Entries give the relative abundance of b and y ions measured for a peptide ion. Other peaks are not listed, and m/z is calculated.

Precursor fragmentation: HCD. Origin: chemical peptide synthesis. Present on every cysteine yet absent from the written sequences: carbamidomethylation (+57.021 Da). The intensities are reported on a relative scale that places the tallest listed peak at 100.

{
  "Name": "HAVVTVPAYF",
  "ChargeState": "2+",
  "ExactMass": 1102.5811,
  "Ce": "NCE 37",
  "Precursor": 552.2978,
  "mz": [166.086, 209.103, 308.172, 329.150, 407.240, 497.239, 508.288, 607.356, 704.409, 775.446],
  "intensity": [100, 57, 57, 46, 42, 12, 53, 80, 4, 14],
  "assignment": ["y1+", "b2+", "b3+", "y2+", "b4+", "y4+", "b5+", "b6+", "b7+", "b8+"]
}

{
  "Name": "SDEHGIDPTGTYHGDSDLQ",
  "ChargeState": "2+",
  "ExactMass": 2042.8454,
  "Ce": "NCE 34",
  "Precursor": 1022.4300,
  "mz": [147.076, 203.066, 260.160, 332.109, 375.187, 469.168, 526.189, 546.733, 597.257, 634.268, 639.273, 705.800, 734.310, 754.300, 771.327, 791.824, 835.340, 851.353, 856.879, 892.853, 934.390, 949.395, 952.401, 1009.422, 1035.438, 1092.459, 1110.470, 1193.507, 1273.533, 1290.560, 1405.587, 1410.592, 1518.671, 1575.692, 1582.641],
  "intensity": [18, 10, 11, 3, 1, 48, 91, 1, 5, 5, 38, 4, 3, 100, 45, 11, 4, 1, 3, 27, 17, 3, 3, 3, 2, 17, 5, 4, 16, 48, 13, 4, 2, 10, 2],
  "assignment": ["y1+", "b2+", "y2+", "b3+", "y3+", "b4+", "b5+", "y10++", "y11++", "y6+", "b6+", "b13++", "b14++", "b7+", "y7+", "b15++", "b16++", "b8+", "y16++", "b17++", "y8+", "b18++", "b9+", "b10+", "y9+", "y10+", "b11+", "y11+", "b12+", "y12+", "y13+", "b13+", "y14+", "y15+", "b15+"]
}

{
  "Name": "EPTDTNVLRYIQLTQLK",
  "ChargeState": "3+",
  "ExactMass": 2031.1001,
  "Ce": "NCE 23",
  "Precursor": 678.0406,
  "mz": [147.113, 260.197, 365.727, 388.255, 422.269, 489.303, 503.800, 581.851, 602.387, 638.393, 687.927, 730.446, 744.948, 795.472, 843.530, 852.986, 903.510, 1006.593],
  "intensity": [5, 6, 7, 4, 5, 19, 2, 32, 30, 66, 26, 100, 52, 42, 7, 28, 28, 7],
  "assignment": ["y1+", "y2+", "y6++", "y3+", "y7++", "y4+", "y8++", "y9++", "y5+", "y10++", "y11++", "y6+", "y12++", "y13++", "y7+", "y14++", "y15++", "y8+"]
}

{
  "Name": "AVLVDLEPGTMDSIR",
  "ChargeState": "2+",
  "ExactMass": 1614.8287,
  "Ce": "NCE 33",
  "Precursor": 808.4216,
  "mz": [171.113, 175.119, 284.197, 288.203, 375.235, 383.265, 438.716, 490.262, 498.292, 621.302, 722.350, 779.372, 876.424, 1005.467, 1118.551, 1233.578, 1332.646, 1445.730],
  "intensity": [22, 9, 30, 1, 10, 3, 4, 2, 6, 2, 1, 5, 100, 19, 16, 28, 11, 2],
  "assignment": ["b2+", "y1+", "b3+", "y2+", "y3+", "b4+", "y8++", "y4+", "b5+", "y5+", "y6+", "y7+", "y8+", "y9+", "y10+", "y11+", "y12+", "y13+"]
}

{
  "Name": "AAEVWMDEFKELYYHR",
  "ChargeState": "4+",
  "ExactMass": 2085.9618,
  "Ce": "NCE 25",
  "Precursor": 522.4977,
  "mz": [143.081, 175.119, 238.124, 272.124, 312.178, 319.656, 371.193, 376.198, 385.870, 428.884, 440.719, 467.226, 475.241, 504.767, 510.906, 557.272, 572.933, 578.301, 605.956, 638.305, 642.822, 648.970, 672.649, 700.336, 751.389, 765.856, 858.896, 880.431, 908.430, 1008.526],
  "intensity": [71, 5, 3, 35, 7, 6, 9, 4, 3, 1, 2, 9, 18, 5, 26, 2, 67, 11, 35, 24, 11, 15, 10, 72, 7, 100, 79, 7, 12, 2],
  "assignment": ["b2+", "y1+", "y3++", "b3+", "y2+", "y4++", "b4+", "y5++", "y8+++", "y9+++", "y6++", "y10+++", "y3+", "y7++", "y11+++", "b5+", "y12+++", "y8++", "y13+++", "y4+", "y9++", "y14+++", "y15+++", "y10++", "y5+", "y11++", "y12++", "y6+", "y13++", "y7+"]
}

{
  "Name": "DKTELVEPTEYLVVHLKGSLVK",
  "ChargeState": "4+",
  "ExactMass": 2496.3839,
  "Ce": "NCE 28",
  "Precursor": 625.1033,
  "mz": [147.113, 173.092, 211.143, 244.129, 246.181, 343.690, 345.177, 408.211, 441.282, 452.618, 456.737, 474.219, 490.816, 503.319, 540.350, 561.666, 587.304, 596.892, 604.680, 631.414, 678.424, 686.372, 742.945, 751.411, 793.469, 815.415, 841.996, 881.557, 906.517],
  "intensity": [11, 1, 3, 5, 2, 4, 2, 5, 5, 3, 3, 4, 3, 3, 14, 100, 30, 11, 5, 3, 35, 35, 25, 7, 24, 31, 71, 5, 7],
  "assignment": ["y1+", "b3++", "y6+++", "b2+", "y2+", "b6++", "b3+", "b7++", "y8++", "y12+++", "b8++", "b4+", "y9++", "y5+", "y10++", "y15+++", "b5+", "y11++", "y16+++", "y6+", "y12++", "b6+", "y13++", "b20+++", "y14++", "b7+", "y15++", "y8+", "y16++"]
}

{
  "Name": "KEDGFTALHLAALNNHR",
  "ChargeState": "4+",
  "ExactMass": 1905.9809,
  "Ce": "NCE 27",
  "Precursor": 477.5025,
  "mz": [156.593, 175.119, 213.614, 258.145, 270.635, 312.178, 327.178, 349.193, 362.696, 373.172, 386.888, 398.215, 426.221, 444.249, 454.757, 493.272, 500.248, 512.279, 523.286, 540.264, 550.622, 556.790, 577.262, 579.828, 592.309, 615.347, 627.828, 653.348, 665.871, 678.309, 684.370, 724.385, 739.405, 741.391, 749.346, 767.916, 795.422, 825.429, 862.430, 908.506],
  "intensity": [5, 21, 11, 5, 21, 26, 16, 63, 16, 5, 16, 42, 47, 16, 58, 11, 53, 16, 100, 79, 21, 26, 16, 32, 53, 42, 89, 21, 95, 5, 21, 21, 26, 21, 37, 21, 37, 5, 42, 16],
  "assignment": ["y2++", "y1+", "y3++", "b2+", "y4++", "y2+", "y5++", "y9+++", "y6++", "b3+", "y10+++", "y7++", "y3+", "y12+++", "y8++", "y13+++", "b9++", "y14+++", "y9++", "y4+", "y15+++", "b10++", "b5+", "y10++", "b11++", "y11++", "b12++", "y5+", "y12++", "b6+", "b13++", "y6+", "y13++", "b14++", "b7+", "y14++", "y7+", "y15++", "b8+", "y8+"]
}